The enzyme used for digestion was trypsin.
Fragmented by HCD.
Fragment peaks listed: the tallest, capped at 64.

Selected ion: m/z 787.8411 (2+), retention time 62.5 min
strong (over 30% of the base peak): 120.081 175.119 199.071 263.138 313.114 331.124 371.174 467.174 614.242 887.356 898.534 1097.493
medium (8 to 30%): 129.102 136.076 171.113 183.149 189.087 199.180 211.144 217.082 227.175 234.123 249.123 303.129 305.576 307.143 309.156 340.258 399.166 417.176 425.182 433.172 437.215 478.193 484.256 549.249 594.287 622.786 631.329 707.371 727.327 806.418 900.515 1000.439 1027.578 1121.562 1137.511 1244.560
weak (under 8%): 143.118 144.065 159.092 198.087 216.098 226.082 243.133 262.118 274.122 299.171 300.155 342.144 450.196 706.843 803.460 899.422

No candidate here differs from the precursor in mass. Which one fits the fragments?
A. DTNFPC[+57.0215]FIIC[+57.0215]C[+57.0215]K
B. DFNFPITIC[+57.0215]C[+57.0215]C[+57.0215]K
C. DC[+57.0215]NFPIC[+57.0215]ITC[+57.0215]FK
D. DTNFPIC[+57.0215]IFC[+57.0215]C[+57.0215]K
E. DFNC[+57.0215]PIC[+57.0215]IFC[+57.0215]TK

Final answer: D, DTNFPIC[+57.0215]IFC[+57.0215]C[+57.0215]K.

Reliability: near certain
Peak labels: [(120.081, "imm F"), (129.102, "y1-H2O"), (183.149, "int. PI-CO"), (189.087, "a2"), (198.087, "int. TN-H2O"), (199.071, "b2-H2O"), (211.144, "int. PI"), (216.098, "int. TN"), (217.082, "b2"), (234.123, "int. NF-CO"), (262.118, "int. NF"), (274.122, "int. IC[+57.0215]"), (303.129, "a3"), (307.143, "y2"), (313.114, "b3-H2O"), (331.124, "b3"), (371.174, "int. PIC[+57.0215]"), (450.196, "a4"), (467.174, "y3"), (478.193, "b4"), (484.256, "int. PIC[+57.0215]I"), (549.249, "y8^2"), (614.242, "y4"), (622.786, "y9^2"), (631.329, "int. PIC[+57.0215]IF"), (727.327, "y5"), (887.356, "y6"), (1000.439, "y7"), (1097.493, "y8"), (1244.560, "y9")]